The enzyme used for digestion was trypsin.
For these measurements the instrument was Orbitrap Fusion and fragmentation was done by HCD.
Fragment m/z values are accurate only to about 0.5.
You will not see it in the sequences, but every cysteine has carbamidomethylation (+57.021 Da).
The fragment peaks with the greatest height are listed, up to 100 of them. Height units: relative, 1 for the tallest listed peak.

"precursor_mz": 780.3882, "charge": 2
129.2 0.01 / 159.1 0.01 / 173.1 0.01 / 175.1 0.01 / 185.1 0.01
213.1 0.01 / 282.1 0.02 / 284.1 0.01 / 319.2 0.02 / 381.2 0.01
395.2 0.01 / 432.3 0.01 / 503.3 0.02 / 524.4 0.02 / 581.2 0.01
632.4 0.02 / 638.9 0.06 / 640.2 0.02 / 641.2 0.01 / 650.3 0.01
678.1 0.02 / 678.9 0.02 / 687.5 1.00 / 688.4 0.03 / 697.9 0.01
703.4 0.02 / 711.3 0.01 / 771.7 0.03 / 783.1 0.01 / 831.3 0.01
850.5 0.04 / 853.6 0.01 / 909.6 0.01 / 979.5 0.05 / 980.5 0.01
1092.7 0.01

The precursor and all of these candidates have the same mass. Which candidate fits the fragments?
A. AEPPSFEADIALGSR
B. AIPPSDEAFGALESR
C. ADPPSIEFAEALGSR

C
b and y ion matches: 5 for A, 9 for B and 14 for C.

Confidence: 99%
Assignments:
y1: 175.1
y3: 319.2
y5: 503.3
y6: 632.4
y8: 850.5
y9: 979.5
y12++: 638.9
y13++: 687.5
precursor-H2O++: 771.7
y9 M+1: 980.5